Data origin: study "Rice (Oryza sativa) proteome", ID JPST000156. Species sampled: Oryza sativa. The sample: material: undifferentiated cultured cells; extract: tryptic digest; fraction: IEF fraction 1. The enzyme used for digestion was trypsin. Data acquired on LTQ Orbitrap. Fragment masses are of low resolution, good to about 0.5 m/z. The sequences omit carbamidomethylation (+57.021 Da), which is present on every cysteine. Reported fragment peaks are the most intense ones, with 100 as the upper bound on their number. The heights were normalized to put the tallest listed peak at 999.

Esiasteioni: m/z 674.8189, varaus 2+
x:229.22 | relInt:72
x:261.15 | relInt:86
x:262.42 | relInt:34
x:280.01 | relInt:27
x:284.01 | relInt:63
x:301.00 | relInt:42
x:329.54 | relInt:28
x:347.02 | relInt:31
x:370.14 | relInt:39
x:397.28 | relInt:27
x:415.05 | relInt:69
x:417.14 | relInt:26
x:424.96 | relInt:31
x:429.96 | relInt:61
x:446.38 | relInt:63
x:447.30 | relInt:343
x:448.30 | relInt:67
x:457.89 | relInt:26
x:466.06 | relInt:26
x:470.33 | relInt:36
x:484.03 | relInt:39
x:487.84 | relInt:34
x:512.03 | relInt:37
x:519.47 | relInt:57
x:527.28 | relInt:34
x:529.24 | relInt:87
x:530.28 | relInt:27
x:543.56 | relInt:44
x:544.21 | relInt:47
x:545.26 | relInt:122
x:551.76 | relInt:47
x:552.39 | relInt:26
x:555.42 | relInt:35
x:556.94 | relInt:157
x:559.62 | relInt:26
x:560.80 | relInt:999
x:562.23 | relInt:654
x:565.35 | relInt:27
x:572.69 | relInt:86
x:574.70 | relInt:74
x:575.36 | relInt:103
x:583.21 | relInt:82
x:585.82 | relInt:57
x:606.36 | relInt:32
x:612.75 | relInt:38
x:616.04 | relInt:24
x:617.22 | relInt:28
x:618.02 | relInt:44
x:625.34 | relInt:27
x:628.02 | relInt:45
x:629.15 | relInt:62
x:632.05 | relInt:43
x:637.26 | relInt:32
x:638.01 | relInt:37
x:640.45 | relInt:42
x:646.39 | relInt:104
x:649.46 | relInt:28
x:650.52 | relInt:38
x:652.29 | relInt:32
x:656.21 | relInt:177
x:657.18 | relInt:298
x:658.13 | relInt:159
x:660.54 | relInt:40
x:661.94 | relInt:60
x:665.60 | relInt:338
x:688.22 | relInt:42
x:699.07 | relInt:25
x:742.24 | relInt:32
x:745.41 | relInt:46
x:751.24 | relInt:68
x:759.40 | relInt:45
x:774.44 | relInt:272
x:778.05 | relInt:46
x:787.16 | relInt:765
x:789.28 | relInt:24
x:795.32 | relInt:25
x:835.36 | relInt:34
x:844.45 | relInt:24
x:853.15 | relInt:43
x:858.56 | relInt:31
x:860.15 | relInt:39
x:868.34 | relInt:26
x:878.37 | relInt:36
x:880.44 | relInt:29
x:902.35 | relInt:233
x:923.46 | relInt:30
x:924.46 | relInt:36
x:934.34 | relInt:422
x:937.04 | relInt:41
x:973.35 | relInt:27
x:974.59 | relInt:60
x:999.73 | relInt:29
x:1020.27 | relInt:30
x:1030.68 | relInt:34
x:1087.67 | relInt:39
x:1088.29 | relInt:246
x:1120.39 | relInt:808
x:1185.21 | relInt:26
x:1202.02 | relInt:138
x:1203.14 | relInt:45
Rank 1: VEWCVLDWNK (confidence 99%)
Molecular formula: C62H89N15O17S; Calculated monoisotopic mass: 1347.6282 Da; Cleavages seen: 6 of 9; Precursor neutral mass: 1347.623 Da
Annotated peaks:
261.15,y2
447.30,y3
562.23,y4
774.44,y6
934.34,y7
1120.39,y8
560.80,y8 2+
229.22,b2
415.05,b3
575.36,b4
787.16,b6
902.35,b7
1088.29,b8
544.21,y4-H2O
545.26,y4-NH3
397.28,b3-H2O
556.94,b4-H2O
656.21,b5-H2O
657.18,y5-H2O or b5-NH3
665.60,precursor-H2O 2+
448.30,y3 13C